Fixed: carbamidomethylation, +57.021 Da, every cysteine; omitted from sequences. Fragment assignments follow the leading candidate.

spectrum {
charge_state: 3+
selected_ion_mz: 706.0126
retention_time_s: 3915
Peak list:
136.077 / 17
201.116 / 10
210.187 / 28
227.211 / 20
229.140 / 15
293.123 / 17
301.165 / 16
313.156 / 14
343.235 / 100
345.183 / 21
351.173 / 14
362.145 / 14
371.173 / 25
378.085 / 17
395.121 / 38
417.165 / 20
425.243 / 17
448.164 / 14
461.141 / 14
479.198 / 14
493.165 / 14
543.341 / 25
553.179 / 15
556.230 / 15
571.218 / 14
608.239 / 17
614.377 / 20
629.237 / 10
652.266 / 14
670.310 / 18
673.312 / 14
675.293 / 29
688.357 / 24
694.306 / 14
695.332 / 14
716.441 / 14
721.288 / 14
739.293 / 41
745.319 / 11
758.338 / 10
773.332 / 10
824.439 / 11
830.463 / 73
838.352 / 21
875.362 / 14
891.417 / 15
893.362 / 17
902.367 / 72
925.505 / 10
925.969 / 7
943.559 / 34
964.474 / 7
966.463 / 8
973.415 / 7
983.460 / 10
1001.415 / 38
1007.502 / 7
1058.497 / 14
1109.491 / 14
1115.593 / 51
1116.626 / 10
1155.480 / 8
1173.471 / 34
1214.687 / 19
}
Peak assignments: 136.077 Imm-Y; 343.235 y3; 543.341 y5; 614.377 y6; 675.293 b6-CH4SO; 721.288 b6-H2O; 739.293 b6; 830.463 y8; 902.367 b7; 943.559 y9; 1001.415 b8; 1115.593 y11; 1155.480 b10-H2O; 1173.471 b10; 1214.687 y12
Ranking:
1) AM[Oxidation]LDEYYVGDIDTATVPVK - 0.90
Calculated mass: 2115.0082 Da
Protein: Cytochrome B5 isoform D (CYTB5-D, Q9ZWT2)
Protein positions: 70-88
Observed mass: 2115.016 Da
Order not shown by the fragments: A1-Y6, G9-D10, D12-T13, T15-V16, P17-K19

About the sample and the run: Biological source: Arabidopsis thaliana. Recorded for this sample: material: leaf lipid droplets. The sample was digested using trypsin. Spectra were acquired on TripleTOF 5600.